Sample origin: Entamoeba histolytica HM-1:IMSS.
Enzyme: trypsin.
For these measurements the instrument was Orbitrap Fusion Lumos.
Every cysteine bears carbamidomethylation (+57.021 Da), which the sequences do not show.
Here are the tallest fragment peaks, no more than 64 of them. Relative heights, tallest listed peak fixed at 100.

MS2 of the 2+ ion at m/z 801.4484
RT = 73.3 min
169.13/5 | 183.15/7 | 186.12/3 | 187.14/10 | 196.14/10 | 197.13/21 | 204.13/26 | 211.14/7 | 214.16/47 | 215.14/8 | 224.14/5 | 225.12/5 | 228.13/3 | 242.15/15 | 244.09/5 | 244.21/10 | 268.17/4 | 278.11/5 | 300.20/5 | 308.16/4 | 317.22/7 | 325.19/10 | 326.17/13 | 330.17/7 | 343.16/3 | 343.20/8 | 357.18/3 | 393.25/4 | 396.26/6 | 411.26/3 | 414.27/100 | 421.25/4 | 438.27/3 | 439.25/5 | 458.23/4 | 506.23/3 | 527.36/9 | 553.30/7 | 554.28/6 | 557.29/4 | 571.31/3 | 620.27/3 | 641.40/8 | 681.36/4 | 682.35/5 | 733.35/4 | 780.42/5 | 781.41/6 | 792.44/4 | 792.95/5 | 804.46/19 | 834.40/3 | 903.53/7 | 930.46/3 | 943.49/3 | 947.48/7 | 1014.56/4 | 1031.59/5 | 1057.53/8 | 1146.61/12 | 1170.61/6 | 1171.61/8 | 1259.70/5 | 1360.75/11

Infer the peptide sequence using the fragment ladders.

Neutral precursor mass: 1600.882 Da, from m/z 801.4484 at charge 2+.

Series: y; read from: C-terminus; start: water plus a proton (19.018):
y2 204.13: +185.11 = possibly G + K
y3 317.22: +113.09 = L/I
y4 414.27: +97.05 = P
y5 527.36: +113.09 = L/I
y6 641.40: +114.04 = N
y7 804.46: +163.06 = Y
y8 903.53: +99.07 = V
y9 1031.59: +128.06 = Q
y10 1146.61: +115.02 = D
y11 1259.70: +113.09 = L/I
y12 1360.75: +101.05 = T
Intact peptide (MH+) less the final y ion: 241.14 = possibly L/I + Q

Beginning at a proton (1.007), read the b ions from the N-terminus:
b2 242.15: +241.14 = possibly L/I + Q
b3 343.20: +101.05 = T
b5 571.31: +228.11 = possibly D + L/I, or E + V, or M + P

Reading, N- to C-terminus: [241.14]TLDQVYNLPL[185.11] (unresolved stretches are given as masses). Mass does not tell L from I, so L stands for either.

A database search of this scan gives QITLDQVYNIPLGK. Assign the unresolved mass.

Gap 241.14 -> QI (241.143)
Gap 185.11 -> GK (185.116)
Peptide mass: 1600.882 Da (calculated).

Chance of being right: 99%
Assignments: [(204.13, "y2"), (317.22, "y3"), (414.27, "y4"), (527.36, "y5"), (641.40, "y6"), (804.46, "y7"), (903.53, "y8"), (1031.59, "y9"), (1146.61, "y10"), (1259.70, "y11"), (1360.75, "y12"), (242.15, "b2"), (343.20, "b3"), (571.31, "b5"), (186.12, "y2-H2O"), (396.26, "y4-H2O"), (1014.56, "y9-NH3"), (224.14, "b2-H2O"), (225.12, "b2-NH3"), (325.19, "b3-H2O"), (326.17, "b3-NH3"), (438.27, "b4-H2O"), (439.25, "b4-NH3"), (553.30, "b5-H2O"), (554.28, "b5-NH3"), (681.36, "b6-H2O"), (780.42, "b7-H2O"), (781.41, "b7-NH3"), (943.49, "b8-H2O"), (1057.53, "b9-H2O"), (1170.61, "b10-H2O"), (1171.61, "b10-NH3"), (214.16, "a2"), (792.44, "p-H2O 2+"), (183.15, "int(IP-CO)"), (187.14, "int(IT-CO)"), (197.13, "int(IT-H2O)"), (211.14, "int(IP)"), (215.14, "int(IT)"), (228.13, "int(QV)"), (244.09, "int(DQ)"), (268.17, "int(PLG)"), (278.11, "int(YN)"), (330.17, "int(TLD)"), (343.16, "int(DQV)"), (357.18, "int(LDQ)"), (458.23, "int(TLDQ)"), (506.23, "int(DQVY)"), (792.95, "p-H2O 2+ M+1")]